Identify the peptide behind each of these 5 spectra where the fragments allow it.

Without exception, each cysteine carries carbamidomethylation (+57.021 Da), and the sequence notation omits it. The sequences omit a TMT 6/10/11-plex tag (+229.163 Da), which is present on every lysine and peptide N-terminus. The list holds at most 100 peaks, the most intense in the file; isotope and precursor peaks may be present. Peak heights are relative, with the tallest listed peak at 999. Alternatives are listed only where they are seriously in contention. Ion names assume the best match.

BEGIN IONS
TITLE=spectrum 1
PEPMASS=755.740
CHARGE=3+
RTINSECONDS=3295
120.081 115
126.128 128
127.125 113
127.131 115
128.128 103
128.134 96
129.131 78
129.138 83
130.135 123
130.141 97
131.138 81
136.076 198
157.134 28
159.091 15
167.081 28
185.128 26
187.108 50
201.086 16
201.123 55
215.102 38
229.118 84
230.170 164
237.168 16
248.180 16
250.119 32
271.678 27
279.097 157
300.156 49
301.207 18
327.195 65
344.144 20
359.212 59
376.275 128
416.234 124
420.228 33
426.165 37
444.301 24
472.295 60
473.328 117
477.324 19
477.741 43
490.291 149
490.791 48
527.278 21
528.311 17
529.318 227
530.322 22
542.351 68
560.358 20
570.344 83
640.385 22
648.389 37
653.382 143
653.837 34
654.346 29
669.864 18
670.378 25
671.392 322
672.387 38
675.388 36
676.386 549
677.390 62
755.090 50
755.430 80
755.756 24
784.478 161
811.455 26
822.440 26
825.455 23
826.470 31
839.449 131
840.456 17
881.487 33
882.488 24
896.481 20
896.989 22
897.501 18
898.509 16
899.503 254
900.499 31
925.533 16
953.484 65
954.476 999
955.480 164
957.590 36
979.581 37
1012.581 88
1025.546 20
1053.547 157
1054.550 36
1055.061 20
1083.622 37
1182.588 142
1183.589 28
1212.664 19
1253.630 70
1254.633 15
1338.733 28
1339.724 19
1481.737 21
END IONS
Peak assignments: 376.28 y1 | 473.33 y2 | 237.17 y2^2 | 542.35 y3 | 271.68 y3^2 | 671.39 y4 | 784.48 y5 | 899.50 y6 | 1012.58 y7 | 1083.62 y8 | 1212.66 y9 | 301.21 b1 | 416.23 b2 | 529.32 b3 | 676.39 b4 | 839.45 b5 | 954.48 b6 | 1053.55 b7 | 1182.59 b8 | 1253.63 b9 | 1481.74 b11 | 653.38 y4-18 | 327.20 y4-18^2 | 881.49 y6-18 | 648.39 a4 | 811.46 a5 | 1025.55 a7 | 157.13 internal AL-28 | 167.08 internal S[Dehydrated]P | 185.13 internal AL | 187.11 internal DV-28 | 201.09 internal EA | 201.12 internal DL-28 | 215.10 internal DV | 229.12 internal DL | 279.10 internal YD | 300.16 internal VEA | 344.14 internal DVE | 426.17 internal FYD | 120.08 immonium F | 136.08 immonium Y | 230.17 cleaved tag | 126.13 reporter | 127.13 reporter | 127.13 reporter | 128.13 reporter | 128.13 reporter | 129.13 reporter | 129.14 reporter | 130.14 reporter | 130.14 reporter | 131.14 reporter | 530.32 b3 isotope | 677.39 b4 isotope | 840.46 b5 isotope | 882.49 y6-18 isotope | 900.50 y6 isotope | 955.48 b6 isotope | 1054.55 b7 isotope | 1183.59 b8 isotope | 1254.63 b9 isotope
Sequence: ADLFYDVEALDLES[Dehydrated]PK - about even; else ADLFYDVEALDLE[Dehydrated]SPK - less likely
Source protein: Histidine-rich glycoprotein (HRG, P04196); Organism: Homo sapiens

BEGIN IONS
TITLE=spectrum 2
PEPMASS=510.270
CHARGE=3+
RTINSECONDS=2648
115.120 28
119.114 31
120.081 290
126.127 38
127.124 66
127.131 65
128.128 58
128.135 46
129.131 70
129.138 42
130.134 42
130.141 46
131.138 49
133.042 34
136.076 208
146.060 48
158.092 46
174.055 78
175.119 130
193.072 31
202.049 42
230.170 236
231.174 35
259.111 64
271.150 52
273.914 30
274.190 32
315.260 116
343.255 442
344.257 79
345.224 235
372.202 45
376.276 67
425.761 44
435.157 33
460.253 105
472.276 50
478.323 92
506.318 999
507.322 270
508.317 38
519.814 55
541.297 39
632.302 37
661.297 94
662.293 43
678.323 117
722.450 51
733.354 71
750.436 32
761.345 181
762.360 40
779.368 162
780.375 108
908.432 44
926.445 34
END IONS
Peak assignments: 175.12 y1 | 274.19 y2 | 345.22 y3 | 460.25 y4 | 678.32 y5 | 779.37 y6 | 926.45 y7 | 343.26 b1 | 506.32 b2 | 750.44 b4 | 158.09 y1-17 | 661.30 y5-17 | 908.43 y7-18 | 315.26 a1 | 478.32 a2 | 120.08 immonium F | 136.08 immonium Y | 230.17 cleaved tag | 126.13 reporter | 127.12 reporter | 127.13 reporter | 128.13 reporter | 128.14 reporter | 129.13 reporter | 129.14 reporter | 130.13 reporter | 130.14 reporter | 131.14 reporter | 231.17 cleaved tag isotope | 344.26 b1 isotope | 507.32 b2 isotope | 780.38 y6 isotope
Sequence: LYPFTW[Dioxidation]DAVR - highly likely
Modified residues: dioxidation on W6; Monoisotopic mass: 1527.7925 Da; Intensity explained: 78%; Cleavages seen: 9 of 9; Source protein: Maltose/maltodextrin-binding periplasmic protein (malE, P0AEX9); Organism: Escherichia coli; Stretches of unproven order: none

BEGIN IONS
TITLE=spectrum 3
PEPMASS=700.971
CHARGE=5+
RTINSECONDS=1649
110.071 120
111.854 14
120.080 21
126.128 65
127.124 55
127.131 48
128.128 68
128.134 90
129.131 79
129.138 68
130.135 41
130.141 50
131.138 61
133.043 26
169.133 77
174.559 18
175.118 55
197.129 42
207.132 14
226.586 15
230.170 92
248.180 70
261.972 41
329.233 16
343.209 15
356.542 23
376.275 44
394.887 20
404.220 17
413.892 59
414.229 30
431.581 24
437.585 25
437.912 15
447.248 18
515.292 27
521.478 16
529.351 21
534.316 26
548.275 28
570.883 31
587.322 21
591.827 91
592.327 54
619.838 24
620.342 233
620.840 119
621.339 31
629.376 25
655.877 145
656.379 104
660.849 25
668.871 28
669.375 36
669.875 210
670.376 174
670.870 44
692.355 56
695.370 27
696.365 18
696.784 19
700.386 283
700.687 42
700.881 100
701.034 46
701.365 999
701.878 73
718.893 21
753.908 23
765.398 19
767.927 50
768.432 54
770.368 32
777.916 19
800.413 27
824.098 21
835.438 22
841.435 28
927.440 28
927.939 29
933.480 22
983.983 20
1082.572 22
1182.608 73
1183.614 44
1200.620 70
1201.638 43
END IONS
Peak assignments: none made
Sequence: no peptide assigned

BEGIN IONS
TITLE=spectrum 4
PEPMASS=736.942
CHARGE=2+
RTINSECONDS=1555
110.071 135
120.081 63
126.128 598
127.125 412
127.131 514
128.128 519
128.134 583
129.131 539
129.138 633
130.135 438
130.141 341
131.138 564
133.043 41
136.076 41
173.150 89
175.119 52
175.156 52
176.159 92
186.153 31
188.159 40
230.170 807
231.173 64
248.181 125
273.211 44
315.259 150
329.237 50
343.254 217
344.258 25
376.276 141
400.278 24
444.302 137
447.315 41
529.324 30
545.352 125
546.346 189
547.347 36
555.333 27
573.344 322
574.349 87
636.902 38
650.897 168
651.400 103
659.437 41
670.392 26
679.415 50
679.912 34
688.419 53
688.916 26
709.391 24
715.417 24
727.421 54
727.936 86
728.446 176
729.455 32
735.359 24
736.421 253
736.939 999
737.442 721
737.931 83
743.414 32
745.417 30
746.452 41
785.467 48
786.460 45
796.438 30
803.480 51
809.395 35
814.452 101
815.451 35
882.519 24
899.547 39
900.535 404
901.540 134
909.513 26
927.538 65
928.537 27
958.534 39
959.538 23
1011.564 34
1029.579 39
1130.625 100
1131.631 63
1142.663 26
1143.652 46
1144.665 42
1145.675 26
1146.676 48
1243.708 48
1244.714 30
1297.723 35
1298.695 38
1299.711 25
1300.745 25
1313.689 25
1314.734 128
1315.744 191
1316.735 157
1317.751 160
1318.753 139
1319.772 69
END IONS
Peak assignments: 546.35 y3 | 803.48 y6 | 900.54 y7 | 1029.58 y8 | 1130.63 y9 | 343.25 b1 | 444.30 b2 | 573.34 b3 | 670.39 b4 | 727.42 b5 | 814.45 b6 | 927.54 b7 | 529.32 y3-17 | 728.45 y5-18 | 785.47 y6-18 | 786.46 y6-17 | 882.52 y7-18 | 1011.56 y8-18 | 555.33 b3-18 | 796.44 b6-18 | 315.26 a1 | 545.35 a3 | 727.94 prec-18^2 | 736.94 prec^2 | 230.17 cleaved tag | 126.13 reporter | 127.13 reporter | 127.13 reporter | 128.13 reporter | 128.13 reporter | 129.13 reporter | 129.14 reporter | 130.14 reporter | 130.14 reporter | 131.14 reporter | 231.17 cleaved tag isotope | 344.26 b1 isotope | 547.35 y3 isotope | 574.35 b3 isotope | 729.46 y5-18 isotope | 737.44 prec^2 isotope | 815.45 b6 isotope | 901.54 y7 isotope | 928.54 b7 isotope | 1131.63 y9 isotope
Sequence: LTEPGSIKGP[Oxidation] - more likely than not

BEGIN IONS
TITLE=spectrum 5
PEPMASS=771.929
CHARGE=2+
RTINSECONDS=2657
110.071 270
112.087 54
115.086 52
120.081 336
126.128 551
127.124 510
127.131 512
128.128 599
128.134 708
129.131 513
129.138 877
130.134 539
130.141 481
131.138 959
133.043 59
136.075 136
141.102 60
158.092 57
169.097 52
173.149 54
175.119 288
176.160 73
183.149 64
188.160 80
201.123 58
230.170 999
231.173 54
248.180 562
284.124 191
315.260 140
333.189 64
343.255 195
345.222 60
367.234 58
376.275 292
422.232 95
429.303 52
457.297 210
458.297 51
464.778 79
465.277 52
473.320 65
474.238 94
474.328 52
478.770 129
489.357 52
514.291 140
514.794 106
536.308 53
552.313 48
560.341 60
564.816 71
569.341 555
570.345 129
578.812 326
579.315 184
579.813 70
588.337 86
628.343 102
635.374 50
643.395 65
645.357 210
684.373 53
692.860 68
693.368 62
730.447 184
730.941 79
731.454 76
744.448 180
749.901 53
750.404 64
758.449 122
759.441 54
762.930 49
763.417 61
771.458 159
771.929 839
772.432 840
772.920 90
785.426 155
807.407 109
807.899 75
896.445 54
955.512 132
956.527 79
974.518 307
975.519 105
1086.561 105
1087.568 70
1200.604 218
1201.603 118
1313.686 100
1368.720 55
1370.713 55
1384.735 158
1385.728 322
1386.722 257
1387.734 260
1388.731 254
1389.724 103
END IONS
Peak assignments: 175.12 y1 | 345.22 y3 | 569.34 y5 | 684.37 y6 | 955.51 y9 | 1086.56 y10 | 1200.60 y11 | 343.26 b1 | 457.30 b2 | 588.34 b3 | 645.36 b4 | 758.45 b5 | 974.52 b7 | 158.09 y1-17 | 552.31 y5-17 | 315.26 a1 | 429.30 a2 | 560.34 a3 | 730.45 a5 | 762.93 prec-18^2 | 763.42 prec-17^2 | 771.93 prec^2 | 112.09 immonium R-17 | 230.17 cleaved tag | 126.13 reporter | 127.12 reporter | 127.13 reporter | 128.13 reporter | 128.13 reporter | 129.13 reporter | 129.14 reporter | 130.13 reporter | 130.14 reporter | 131.14 reporter | 231.17 cleaved tag isotope | 458.30 b2 isotope | 570.35 y5 isotope | 731.45 a5 isotope | 772.43 prec^2 isotope | 975.52 b7 isotope | 1087.57 y10 isotope | 1201.60 y11 isotope
Sequence: LNMGITDLQ[Ammonia-loss]GLR - more likely than not

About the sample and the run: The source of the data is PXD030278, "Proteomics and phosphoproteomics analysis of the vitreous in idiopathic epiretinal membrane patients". Derived from Homo sapiens. Conditions of this sample: material: vitreous humor. Proteolysis: trypsin. Note that the data were acquired on Orbitrap Exploris 480 with HCD fragmentation.